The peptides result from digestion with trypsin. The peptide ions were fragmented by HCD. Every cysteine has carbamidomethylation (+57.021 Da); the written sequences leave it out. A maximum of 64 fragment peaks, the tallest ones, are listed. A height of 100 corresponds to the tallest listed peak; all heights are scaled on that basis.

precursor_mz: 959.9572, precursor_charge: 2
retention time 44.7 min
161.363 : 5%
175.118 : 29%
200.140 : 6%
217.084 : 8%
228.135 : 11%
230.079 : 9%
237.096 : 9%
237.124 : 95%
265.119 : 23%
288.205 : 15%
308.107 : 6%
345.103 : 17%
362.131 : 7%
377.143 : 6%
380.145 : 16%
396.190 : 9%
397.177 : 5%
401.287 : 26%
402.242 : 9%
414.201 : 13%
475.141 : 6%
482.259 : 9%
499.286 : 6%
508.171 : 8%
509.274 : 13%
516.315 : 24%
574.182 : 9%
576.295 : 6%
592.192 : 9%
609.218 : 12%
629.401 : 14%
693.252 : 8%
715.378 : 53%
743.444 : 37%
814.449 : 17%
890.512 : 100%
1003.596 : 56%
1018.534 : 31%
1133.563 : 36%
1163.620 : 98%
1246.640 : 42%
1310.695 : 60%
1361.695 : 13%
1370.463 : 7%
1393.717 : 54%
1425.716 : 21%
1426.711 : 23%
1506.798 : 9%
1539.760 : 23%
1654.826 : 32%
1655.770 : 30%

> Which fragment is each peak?
175.118  y1 +R
288.205  y2 +I
401.287  y3 +I
516.315  y4 +D
629.401  y5 +L
743.444  y6 +N
890.512  y7 +F
1003.596  y8 +I
1163.620  y9 +C
1310.695  y10 +F
1425.716  y11 +D
1539.760  y12 +N
265.119  b2 +TY
380.145  b3 +D
609.218  b5 +ND
499.286  y4-NH3
362.131  b3-H2O
592.192  b5-NH3
237.124  a2
200.140  int NL-CO
228.135  int NL
230.079  int DN
308.107  int FC
345.103  int DND
508.171  int YDND
1426.711  y11 M+1

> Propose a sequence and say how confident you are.
1) TYDNDFCIFNLDIIR	high, 99%
Looks chimeric with: EGINIFLDGFVPTDNLR (2+), giving b4 414.201, y6 715.378, y7 814.449, y9 1018.534, y10 1133.563, y11 1246.640, y12 1393.717, y13 1506.798